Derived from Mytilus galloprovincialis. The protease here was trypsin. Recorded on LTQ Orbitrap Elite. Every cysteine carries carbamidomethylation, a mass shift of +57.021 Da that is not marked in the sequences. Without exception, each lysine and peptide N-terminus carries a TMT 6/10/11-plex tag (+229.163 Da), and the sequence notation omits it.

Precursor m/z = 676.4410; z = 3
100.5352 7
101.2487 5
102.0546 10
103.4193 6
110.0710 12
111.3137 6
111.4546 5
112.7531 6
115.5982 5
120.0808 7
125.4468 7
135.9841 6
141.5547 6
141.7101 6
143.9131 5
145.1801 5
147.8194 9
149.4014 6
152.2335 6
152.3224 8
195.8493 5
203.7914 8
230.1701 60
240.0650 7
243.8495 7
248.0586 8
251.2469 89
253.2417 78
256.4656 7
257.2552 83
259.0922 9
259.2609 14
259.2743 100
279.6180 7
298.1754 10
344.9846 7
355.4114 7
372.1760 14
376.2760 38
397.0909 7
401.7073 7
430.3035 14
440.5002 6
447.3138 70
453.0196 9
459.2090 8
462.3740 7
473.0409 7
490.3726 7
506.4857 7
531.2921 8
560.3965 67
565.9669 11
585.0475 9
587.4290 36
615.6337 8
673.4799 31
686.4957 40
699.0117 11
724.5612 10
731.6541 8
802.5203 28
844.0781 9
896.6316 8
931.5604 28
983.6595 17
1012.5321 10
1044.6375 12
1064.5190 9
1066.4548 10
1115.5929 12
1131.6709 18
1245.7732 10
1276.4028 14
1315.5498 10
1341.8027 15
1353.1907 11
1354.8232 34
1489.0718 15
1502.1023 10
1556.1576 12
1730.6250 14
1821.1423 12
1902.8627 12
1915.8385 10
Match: KVPLSLEELLAK [very strong]
Modified residues: only the fixed ones
Molecular formula: C86[13C]12H170N17[15N]3O24
Calculated monoisotopic mass: 2026.3010 Da
Precursor error: +0.1 ppm
Source protein: RNA helicase (MGAL_10B073829, A0A8B6G3I6)
Residues: 100-111
Precursor neutral mass: 2026.301 Da
Order not shown by the fragments: P3-L4
Fragment assignments: imm E at 102.0546 | whole tag at 230.1701 | internal-PLS at 298.1754 | internal-LEE at 372.1760 | y1 at 376.2760 | y2 at 447.3138 | internal-SLEE at 459.2090 | y3 at 560.3965 | b1 at 587.4290 | y4 at 673.4799 | b2 at 686.4957 | y5 at 802.5203 | b4 at 896.6316 | y6 at 931.5604 | b5 at 983.6595 | y7 at 1044.6375 | y8 at 1131.6709 | y10 at 1341.8027 | b8 at 1354.8232